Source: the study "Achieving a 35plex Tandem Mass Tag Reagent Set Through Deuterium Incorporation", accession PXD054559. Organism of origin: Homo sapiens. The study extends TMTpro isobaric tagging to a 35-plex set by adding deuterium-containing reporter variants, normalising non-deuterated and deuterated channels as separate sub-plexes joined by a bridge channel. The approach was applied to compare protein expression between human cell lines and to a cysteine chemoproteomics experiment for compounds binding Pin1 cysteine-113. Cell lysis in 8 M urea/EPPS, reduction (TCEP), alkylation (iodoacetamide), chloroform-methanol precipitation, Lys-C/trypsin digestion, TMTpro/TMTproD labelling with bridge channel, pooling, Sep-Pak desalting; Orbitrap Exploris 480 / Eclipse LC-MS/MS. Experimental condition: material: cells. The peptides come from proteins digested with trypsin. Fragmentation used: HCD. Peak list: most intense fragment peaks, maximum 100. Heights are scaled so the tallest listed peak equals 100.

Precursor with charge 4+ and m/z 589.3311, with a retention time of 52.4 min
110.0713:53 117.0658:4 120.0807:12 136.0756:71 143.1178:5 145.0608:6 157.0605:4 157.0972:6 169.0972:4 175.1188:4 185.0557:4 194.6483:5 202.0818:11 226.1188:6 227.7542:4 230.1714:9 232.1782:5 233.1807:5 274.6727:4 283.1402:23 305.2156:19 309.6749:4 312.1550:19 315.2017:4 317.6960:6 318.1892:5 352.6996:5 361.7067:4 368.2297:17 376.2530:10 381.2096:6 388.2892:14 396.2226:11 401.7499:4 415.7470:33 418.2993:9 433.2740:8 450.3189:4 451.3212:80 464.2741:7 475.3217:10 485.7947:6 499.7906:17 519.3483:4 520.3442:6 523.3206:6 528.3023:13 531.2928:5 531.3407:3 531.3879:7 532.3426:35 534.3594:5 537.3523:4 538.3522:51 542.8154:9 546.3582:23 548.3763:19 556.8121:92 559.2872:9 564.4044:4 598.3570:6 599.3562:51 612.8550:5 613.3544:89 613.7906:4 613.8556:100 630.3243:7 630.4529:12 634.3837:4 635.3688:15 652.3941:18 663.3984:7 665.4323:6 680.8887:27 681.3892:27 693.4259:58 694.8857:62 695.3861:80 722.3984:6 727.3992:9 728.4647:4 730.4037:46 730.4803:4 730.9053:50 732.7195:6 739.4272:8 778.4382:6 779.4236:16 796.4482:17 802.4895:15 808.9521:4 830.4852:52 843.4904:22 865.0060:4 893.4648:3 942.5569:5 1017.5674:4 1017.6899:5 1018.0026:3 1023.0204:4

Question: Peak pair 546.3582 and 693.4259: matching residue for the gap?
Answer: The gap amounts to 147.0677; the matching residue is phenylalanine (F) at residue mass 147.0684.

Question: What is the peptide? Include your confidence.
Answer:
* (tmtpro)-AVAFHPAGGLYAVGSNSK(tmtpro): 0.90

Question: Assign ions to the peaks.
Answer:
* 451.3212 = y1 +K(tmtpro)
* 538.3522 = y2 +S
* 652.3941 = y3 +N
* 739.4272 = y4 +S
* 796.4482 = y5 +G
* 376.2530 = b1 +(tmtpro)-A
* 475.3217 = b2 +V
* 546.3582 = b3 +A
* 693.4259 = b4 +F
* 830.4852 = b5 +H
* 415.7470 = b5^2
* 464.2741 = b6^2 +P
* 499.7906 = b7^2 +A
* 528.3023 = b8^2 +G
* 556.8121 = b9^2 +G
* 613.3544 = b10^2 +L
* 694.8857 = b11^2 +Y
* 730.4037 = b12^2 +A
* 520.3442 = y2-18
* 634.3837 = y3-18
* 635.3688 = y3-17
* 317.6960 = y3-18^2
* 318.1892 = y3-17^2
* 722.3984 = y4-17
* 361.7067 = y4-17^2
* 778.4382 = y5-18
* 779.4236 = y5-17
* 612.8550 = y9-18^2
* 665.4323 = a4
* 802.4895 = a5
* 117.0658 = int. GS-28
* 145.0608 = int. GS
* 157.0972 = int. VG
* 169.0972 = int. PA
* 202.0818 = int. SN
* 226.1188 = int. PAG
* 283.1402 = int. PAGG
* 396.2226 = int. PAGGL
* 559.2872 = int. PAGGLY
* 110.0713 = H immonium
* 120.0807 = F immonium
* 136.0756 = Y immonium
* 305.2156 = intact tag
* 613.8556 = b10^2 M+1
* 695.3861 = b11^2 M+1
* 730.9053 = b12^2 M+1

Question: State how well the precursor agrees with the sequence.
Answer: Taking 589.3333 as the calculated m/z, the error equals -3.7 ppm.

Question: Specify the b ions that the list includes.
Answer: b1, b2, b3, b4, b5, b6, b7, b8, b9, b10, b11 and b12.